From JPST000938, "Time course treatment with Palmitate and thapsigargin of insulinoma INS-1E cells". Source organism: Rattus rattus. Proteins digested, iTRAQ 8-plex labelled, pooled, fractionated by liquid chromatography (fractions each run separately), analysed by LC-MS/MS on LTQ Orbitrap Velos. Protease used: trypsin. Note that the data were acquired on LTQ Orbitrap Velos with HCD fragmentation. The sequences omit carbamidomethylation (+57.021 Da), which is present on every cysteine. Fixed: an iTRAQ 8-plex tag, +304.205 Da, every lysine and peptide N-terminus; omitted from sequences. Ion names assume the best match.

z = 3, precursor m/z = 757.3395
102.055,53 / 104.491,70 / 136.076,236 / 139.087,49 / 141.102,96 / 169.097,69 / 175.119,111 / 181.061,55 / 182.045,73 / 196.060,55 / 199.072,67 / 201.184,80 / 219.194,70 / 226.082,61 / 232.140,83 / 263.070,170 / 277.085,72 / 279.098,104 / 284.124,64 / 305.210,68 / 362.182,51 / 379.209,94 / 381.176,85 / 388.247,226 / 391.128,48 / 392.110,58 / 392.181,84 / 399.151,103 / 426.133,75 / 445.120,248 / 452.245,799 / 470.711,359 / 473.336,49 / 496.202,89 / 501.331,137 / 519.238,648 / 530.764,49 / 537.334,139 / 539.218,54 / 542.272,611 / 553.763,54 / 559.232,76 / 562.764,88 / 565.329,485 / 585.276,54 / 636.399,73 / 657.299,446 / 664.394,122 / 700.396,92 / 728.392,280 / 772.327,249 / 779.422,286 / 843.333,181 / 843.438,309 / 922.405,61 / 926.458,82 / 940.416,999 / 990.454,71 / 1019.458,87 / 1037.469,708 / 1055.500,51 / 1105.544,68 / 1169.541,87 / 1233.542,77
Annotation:
imm E 102.055
imm Y 136.076
PA-CO internal 141.102
PA internal 169.097
y1 175.119
y2 232.140
DM[+15.9949] internal 263.070
M[+15.9949]E internal 277.085
YD internal 279.098
PAD internal 284.124
tag ion 305.210
y3-NH3 362.182
y3 379.209
PPAD internal 381.176
M[+15.9949]EN internal 391.128
DM[+15.9949]E internal 392.110
LYD internal 392.181
PADD internal 399.151
YDM[+15.9949] internal 426.133
b1 452.245
y8 2+ 470.711
PPADD internal 496.202
b2-CH4SO 501.331
y9 2+ 519.238
a2 537.334
LYDM[+15.9949] internal 539.218
y4 542.272
b2 565.329
y5 657.299
b3-CH4SO 664.394
a3 700.396
b3 728.392
y6 772.327
b4-CH4SO 779.422
y8-H2O 922.405
b5-CH4SO 926.458
y8 940.416
b5 990.454
y9-H2O 1019.458
y9 1037.469
b6-CH4SO 1055.500
b7-CH4SO 1169.541
b7 1233.542
ID: M[+15.9949]LYDM[+15.9949]ENPPADDYFGR (confidence 99%)
PTMs: oxidation on M1 and oxidation on M5 | Chemical formula: C92[13C]7H144N23[15N]O33S2 | Theoretical neutral mass: 2268.9974 Da | Matched intensity: 81% | Bonds covered: 12 of 15 | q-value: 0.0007 | Protein: Lipoma-preferred partner homolog (Lpp, Q5XI07) | Residues: 420-435 | Neutral mass: 2268.997 Da | Order taken from the database: D4-M5, E6-N7, P9-A10